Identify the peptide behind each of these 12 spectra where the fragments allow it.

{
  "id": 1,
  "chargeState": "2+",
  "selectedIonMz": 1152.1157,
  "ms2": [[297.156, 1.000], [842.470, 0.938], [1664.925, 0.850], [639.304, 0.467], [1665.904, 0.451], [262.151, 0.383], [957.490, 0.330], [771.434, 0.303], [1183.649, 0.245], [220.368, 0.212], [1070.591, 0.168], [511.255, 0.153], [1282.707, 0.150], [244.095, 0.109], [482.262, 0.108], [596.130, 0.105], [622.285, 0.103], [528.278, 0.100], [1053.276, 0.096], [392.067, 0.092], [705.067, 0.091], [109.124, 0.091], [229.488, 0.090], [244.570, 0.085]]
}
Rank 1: VGGEPAQPGEVVLLDAPALLDSR - 0.90
Precursor error: -0.0 ppm
Annotation:
ion	m/z
internal PAQ	297.16
y8	842.47
y16	1664.93
b7	639.30
y2	262.15
y9	957.49
y7	771.43
y11	1183.65
y10	1070.59
b6	511.26
internal GGE	244.10
internal PGEVV	482.26
b7-NH3	622.29

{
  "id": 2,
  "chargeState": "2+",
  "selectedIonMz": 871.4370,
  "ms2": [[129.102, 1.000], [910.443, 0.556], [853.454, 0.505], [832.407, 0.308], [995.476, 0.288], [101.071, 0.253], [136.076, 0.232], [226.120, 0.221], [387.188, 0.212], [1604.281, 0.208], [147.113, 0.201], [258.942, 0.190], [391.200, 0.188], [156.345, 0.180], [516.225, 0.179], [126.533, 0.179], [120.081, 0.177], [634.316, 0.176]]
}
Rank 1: KDFNDLVYLTQEEK - 0.90
Precursor error: +1.4 ppm
Annotation:
ion	m/z
y1-H2O	129.10
y7	910.44
b7	832.41
b8	995.48
imm. Q	101.07
imm. Y	136.08
b2-H2O	226.12
y3-H2O	387.19
y1	147.11
b3	391.20
y4-NH3	516.23
imm. F	120.08
y5	634.32

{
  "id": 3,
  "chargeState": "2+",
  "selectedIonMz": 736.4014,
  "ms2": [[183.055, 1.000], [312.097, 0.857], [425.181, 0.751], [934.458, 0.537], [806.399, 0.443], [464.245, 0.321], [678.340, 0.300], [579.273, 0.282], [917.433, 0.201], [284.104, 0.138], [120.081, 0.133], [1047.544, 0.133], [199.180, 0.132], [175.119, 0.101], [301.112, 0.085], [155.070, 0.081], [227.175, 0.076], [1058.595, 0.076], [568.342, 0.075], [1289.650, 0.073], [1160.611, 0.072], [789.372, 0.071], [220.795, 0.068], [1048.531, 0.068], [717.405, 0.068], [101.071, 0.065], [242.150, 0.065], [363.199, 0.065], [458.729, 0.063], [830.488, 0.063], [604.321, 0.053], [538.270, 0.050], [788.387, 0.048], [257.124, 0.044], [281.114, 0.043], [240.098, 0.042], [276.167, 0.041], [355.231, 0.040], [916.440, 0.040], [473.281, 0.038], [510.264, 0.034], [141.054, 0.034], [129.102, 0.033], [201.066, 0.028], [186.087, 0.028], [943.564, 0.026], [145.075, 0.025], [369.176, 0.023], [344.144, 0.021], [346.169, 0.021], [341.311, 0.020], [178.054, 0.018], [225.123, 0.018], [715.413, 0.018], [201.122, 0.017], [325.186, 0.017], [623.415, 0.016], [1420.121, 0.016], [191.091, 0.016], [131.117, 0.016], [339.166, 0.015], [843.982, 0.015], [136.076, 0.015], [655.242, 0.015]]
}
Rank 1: ANDIDLLLMGAVAR - 0.90
Precursor error: +1.2 ppm
Annotation:
ion	m/z
y1	175.12
b3	301.11
y10	1058.60
y7	717.41
y8	830.49
y6	604.32
y5	473.28
b2	186.09
y9	943.56

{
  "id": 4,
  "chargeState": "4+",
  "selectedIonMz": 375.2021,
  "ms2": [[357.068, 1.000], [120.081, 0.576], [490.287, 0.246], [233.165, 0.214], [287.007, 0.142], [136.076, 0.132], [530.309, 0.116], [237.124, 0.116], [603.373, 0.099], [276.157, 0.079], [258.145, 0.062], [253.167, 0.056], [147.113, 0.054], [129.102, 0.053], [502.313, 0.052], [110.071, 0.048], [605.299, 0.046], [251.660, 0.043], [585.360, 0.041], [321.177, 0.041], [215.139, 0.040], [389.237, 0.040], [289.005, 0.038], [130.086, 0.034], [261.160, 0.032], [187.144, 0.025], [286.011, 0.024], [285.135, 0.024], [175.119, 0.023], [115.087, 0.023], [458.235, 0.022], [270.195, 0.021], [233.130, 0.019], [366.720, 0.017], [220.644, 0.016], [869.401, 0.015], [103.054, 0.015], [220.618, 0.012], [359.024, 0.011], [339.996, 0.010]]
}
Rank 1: IRPYVTYFHSSK - 0.99
Precursor error: +1.1 ppm
Annotation:
ion	m/z
imm. F	120.08
imm. Y	136.08
b4	530.31
b2-NH3	253.17
y1	147.11
y1-H2O	129.10
a4	502.31
imm. H	110.07
y5	605.30
y3	321.18
y1-NH3	130.09
b3-H2O(2+)	175.12
y4	458.24
b2	270.20
y4-H2O(2+)	220.62

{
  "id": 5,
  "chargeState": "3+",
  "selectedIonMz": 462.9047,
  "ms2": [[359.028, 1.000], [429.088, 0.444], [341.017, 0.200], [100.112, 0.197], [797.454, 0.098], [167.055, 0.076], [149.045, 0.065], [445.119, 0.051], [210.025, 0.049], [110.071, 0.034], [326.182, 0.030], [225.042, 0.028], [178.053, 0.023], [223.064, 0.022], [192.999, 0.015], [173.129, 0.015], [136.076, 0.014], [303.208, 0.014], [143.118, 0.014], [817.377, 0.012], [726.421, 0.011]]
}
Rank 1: AQSLGIAADFHEK - 0.60 or another sequence or form - 0.40
Annotation:
ion	m/z
imm. H	110.07
y7	817.38

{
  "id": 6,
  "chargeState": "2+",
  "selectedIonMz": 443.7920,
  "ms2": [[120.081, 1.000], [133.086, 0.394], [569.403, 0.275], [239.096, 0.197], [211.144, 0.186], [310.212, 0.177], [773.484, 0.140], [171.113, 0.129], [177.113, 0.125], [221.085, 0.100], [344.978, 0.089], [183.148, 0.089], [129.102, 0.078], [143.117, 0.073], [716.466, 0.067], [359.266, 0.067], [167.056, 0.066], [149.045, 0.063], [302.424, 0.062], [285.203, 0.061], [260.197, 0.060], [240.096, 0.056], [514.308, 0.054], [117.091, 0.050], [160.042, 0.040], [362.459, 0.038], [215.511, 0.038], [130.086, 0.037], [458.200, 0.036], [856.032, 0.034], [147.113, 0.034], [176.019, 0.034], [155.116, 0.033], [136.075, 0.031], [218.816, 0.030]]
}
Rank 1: LGFPLVLK - 0.98
Precursor error: +0.8 ppm
Annotation:
ion	m/z
imm. F	120.08
y5	569.40
internal PL	211.14
internal PLV	310.21
y7	773.48
b2	171.11
internal PL-CO	183.15
y1-H2O	129.10
a2	143.12
y6	716.47
y3	359.27
y5(2+)	285.20
y2	260.20
y1-NH3	130.09
y1	147.11

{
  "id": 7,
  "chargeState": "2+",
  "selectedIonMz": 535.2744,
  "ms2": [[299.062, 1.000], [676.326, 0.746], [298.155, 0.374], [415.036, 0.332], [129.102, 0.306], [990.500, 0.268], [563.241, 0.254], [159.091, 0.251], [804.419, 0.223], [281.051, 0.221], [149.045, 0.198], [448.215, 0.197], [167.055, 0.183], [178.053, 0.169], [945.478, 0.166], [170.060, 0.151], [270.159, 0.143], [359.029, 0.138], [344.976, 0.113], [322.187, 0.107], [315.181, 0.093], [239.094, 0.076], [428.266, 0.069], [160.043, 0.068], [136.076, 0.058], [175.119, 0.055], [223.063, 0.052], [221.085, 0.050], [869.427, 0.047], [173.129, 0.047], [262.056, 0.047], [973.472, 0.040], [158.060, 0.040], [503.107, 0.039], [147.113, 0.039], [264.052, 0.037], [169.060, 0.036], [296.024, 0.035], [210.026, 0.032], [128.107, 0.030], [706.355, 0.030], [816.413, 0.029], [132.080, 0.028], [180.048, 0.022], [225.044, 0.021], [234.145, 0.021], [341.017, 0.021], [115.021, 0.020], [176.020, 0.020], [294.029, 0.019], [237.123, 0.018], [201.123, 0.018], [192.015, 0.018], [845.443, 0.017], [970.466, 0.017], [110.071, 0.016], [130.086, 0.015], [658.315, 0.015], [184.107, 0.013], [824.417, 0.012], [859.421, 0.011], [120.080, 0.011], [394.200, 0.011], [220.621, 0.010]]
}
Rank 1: VTYTEELSK - 0.90
Precursor error: +0.3 ppm
Annotation:
ion	m/z
y1-H2O	129.10
imm. Y	136.08
y7	869.43
a2	173.13
y1	147.11
y6	706.36
y2	234.15
b2	201.12
y8	970.47
y1-NH3	130.09

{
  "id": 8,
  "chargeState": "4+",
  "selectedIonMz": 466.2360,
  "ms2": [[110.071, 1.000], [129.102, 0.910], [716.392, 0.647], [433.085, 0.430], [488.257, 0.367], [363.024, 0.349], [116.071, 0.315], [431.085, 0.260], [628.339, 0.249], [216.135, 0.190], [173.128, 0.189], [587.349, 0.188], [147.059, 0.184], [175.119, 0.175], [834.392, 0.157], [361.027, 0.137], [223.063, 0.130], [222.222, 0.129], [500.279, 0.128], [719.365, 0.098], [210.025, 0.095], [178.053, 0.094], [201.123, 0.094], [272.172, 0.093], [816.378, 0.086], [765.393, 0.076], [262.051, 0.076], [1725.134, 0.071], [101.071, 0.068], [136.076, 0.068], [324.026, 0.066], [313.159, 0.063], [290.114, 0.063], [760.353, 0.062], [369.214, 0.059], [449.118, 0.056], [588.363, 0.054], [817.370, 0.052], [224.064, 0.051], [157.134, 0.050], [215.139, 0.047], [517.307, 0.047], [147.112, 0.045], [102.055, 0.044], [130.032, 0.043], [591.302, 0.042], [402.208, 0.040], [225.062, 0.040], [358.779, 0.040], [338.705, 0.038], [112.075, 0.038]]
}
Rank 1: TRIEQHIEETHGQQR - 0.90
Precursor error: -2.2 ppm
Annotation:
ion	m/z
imm. H	110.07
y4	488.26
b5	628.34
y1	175.12
b4	500.28
b6	765.39
imm. Q	101.07
y5(2+)	313.16
imm. E	102.06

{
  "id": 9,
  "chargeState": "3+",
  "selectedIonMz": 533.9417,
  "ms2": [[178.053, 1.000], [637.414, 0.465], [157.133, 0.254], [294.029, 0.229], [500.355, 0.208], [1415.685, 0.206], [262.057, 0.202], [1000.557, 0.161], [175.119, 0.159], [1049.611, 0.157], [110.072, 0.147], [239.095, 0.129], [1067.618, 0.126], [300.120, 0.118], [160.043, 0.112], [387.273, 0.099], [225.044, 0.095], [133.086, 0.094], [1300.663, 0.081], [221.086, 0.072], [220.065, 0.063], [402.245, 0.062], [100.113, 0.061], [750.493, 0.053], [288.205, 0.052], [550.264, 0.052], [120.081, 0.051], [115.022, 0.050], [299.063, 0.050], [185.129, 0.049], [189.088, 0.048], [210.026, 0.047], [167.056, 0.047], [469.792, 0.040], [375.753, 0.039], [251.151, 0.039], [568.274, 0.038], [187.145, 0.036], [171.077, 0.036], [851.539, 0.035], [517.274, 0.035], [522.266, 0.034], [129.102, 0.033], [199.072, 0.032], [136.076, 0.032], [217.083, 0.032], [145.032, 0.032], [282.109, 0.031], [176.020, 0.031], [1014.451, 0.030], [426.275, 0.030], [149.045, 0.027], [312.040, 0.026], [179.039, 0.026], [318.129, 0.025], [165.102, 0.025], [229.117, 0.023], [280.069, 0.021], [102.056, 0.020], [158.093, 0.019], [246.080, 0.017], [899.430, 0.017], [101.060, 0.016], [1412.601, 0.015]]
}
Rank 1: ALDNADIRVDDLNR - 0.90
Precursor error: +1.3 ppm
Annotation:
ion	m/z
a2	157.13
y12	1415.69
y8	1000.56
y1	175.12
y11	1300.66
y3	402.25
b2	185.13
y4	517.27
y1-NH3	158.09

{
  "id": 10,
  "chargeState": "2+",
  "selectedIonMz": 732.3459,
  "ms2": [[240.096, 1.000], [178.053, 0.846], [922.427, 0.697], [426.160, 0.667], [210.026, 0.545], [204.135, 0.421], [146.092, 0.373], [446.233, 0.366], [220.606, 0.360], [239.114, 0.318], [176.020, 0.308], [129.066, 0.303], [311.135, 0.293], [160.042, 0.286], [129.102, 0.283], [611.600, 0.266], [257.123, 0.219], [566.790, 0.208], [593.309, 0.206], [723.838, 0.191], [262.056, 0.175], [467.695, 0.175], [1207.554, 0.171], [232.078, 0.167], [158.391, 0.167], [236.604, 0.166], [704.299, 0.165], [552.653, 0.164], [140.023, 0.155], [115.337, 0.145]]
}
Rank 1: QQADVSNQFGGQGK - 0.90
Precursor error: -1.9 ppm
Annotation:
ion	m/z
b2-NH3	240.10
y9	922.43
b4-NH3	426.16
y2	204.14
y5	446.23
b2-H2O	239.11
b3-NH3	311.14
y1-H2O	129.10
b2	257.12
y6	593.31
precursor-NH3(2+)	723.84
y12	1207.55

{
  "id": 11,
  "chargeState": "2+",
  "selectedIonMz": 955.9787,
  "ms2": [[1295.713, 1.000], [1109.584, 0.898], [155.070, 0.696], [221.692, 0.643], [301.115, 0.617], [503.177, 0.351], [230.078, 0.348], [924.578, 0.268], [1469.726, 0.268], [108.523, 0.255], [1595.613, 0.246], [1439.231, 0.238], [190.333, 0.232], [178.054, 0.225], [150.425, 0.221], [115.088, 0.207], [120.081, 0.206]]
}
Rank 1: NDASDISVSPFTLLFER - 0.90
Precursor error: +0.4 ppm
Annotation:
ion	m/z
y11	1295.71
y9	1109.58
b3	301.12
b5	503.18
b2	230.08
imm. F	120.08

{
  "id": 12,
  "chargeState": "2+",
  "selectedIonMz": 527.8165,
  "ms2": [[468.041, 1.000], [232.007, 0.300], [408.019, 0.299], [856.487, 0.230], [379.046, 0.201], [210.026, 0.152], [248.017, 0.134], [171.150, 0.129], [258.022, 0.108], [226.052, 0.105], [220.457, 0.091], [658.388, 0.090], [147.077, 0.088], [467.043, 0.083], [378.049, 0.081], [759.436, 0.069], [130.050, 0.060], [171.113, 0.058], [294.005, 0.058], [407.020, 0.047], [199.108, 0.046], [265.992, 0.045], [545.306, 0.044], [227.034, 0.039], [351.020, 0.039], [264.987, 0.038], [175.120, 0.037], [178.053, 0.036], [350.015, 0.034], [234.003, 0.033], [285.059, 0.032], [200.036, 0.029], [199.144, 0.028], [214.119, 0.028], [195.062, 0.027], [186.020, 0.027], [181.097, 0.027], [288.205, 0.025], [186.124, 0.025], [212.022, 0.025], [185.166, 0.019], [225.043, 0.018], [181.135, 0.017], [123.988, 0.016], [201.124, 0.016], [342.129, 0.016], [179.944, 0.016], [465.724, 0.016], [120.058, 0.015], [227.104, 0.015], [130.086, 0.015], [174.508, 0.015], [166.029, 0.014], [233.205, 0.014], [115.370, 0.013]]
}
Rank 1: VVPTLQELR - 0.99
Precursor error: +0.2 ppm
Annotation:
ion	m/z
y7	856.49
a2	171.15
y5	658.39
y6	759.44
y4	545.31
y1	175.12
b2	199.14
y2	288.21
b2-H2O	181.14

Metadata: Digest: trypsin. Instrument for these spectra: Orbitrap Fusion. Fragment m/z values are singly charged equivalents where a charge could be assigned, and as recorded otherwise.